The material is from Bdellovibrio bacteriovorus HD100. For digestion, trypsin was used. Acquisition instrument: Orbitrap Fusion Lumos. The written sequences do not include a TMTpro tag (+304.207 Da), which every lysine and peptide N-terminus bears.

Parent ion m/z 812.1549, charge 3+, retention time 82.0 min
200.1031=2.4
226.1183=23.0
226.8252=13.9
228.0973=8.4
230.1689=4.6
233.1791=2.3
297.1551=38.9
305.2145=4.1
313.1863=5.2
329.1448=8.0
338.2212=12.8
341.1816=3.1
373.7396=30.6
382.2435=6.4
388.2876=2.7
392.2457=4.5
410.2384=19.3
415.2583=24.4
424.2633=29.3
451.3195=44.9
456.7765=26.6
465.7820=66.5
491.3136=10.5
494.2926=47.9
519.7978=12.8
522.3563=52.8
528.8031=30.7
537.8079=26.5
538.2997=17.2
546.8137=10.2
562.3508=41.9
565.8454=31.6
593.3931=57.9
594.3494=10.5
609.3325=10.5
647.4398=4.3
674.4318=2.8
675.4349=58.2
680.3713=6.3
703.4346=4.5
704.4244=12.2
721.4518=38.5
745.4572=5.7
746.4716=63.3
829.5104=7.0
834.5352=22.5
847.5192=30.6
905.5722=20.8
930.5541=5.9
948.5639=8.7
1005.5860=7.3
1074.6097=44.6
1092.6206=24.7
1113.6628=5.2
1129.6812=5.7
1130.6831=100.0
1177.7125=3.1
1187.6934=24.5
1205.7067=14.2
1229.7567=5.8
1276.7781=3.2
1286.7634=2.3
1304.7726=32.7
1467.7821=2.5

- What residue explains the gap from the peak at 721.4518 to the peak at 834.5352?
  The spacing comes out at 113.0834. That corresponds to leucine or isoleucine (L/I), residue mass 113.0841.

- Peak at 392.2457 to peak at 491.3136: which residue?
  The gap amounts to 99.0679; the matching residue is valine (V) at residue mass 99.0684.

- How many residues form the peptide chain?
  The peptide has 19 residues.

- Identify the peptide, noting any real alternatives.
  1. SVAIATTGSLVPQALQAAK	0.99

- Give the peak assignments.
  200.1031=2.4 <QA internal>
226.1183=23.0 <PQ internal>
226.8252=13.9 <none>
228.0973=8.4 <none>
230.1689=4.6 <none>
233.1791=2.3 <none>
297.1551=38.9 <PQA internal>
305.2145=4.1 <whole tag>
313.1863=5.2 <QAL internal>
329.1448=8.0 <none>
338.2212=12.8 <none>
341.1816=3.1 <none>
373.7396=30.6 <none>
382.2435=6.4 <none>
388.2876=2.7 <none>
392.2457=4.5 <b(1)>
410.2384=19.3 <PQAL internal>
415.2583=24.4 <none>
424.2633=29.3 <none>
451.3195=44.9 <y(1)>
456.7765=26.6 <none>
465.7820=66.5 <none>
491.3136=10.5 <b(2)>
494.2926=47.9 <none>
519.7978=12.8 <none>
522.3563=52.8 <y(2)>
528.8031=30.7 <none>
537.8079=26.5 <none>
538.2997=17.2 <PQALQ internal>
546.8137=10.2 <none>
562.3508=41.9 <b(3)>
565.8454=31.6 <y(8)++>
593.3931=57.9 <y(3)>
594.3494=10.5 <none>
609.3325=10.5 <PQALQA internal>
647.4398=4.3 <a(4)>
674.4318=2.8 <none>
675.4349=58.2 <b(4)>
680.3713=6.3 <none>
703.4346=4.5 <none>
704.4244=12.2 <y(4)-NH3>
721.4518=38.5 <y(4)>
745.4572=5.7 <none>
746.4716=63.3 <b(5)>
829.5104=7.0 <b(6)-H2O>
834.5352=22.5 <y(5)>
847.5192=30.6 <b(6)>
905.5722=20.8 <y(6)>
930.5541=5.9 <b(7)-H2O>
948.5639=8.7 <b(7)>
1005.5860=7.3 <b(8)>
1074.6097=44.6 <b(9)-H2O>
1092.6206=24.7 <b(9)>
1113.6628=5.2 <y(8)-NH3>
1129.6812=5.7 <none>
1130.6831=100.0 <y(8)>
1177.7125=3.1 <a(10)>
1187.6934=24.5 <b(10)-H2O>
1205.7067=14.2 <b(10)>
1229.7567=5.8 <y(9)>
1276.7781=3.2 <a(11)>
1286.7634=2.3 <b(11)-H2O>
1304.7726=32.7 <b(11)>
1467.7821=2.5 <none>

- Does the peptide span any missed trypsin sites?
  No, none.

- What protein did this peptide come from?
  Transketolase-like pyrimidine-binding domain-containing protein (Bd3475, Q6MHR5), residues 550 to 568.

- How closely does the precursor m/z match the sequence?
  The m/z calculates to 812.1557, so the error is -1.0 ppm.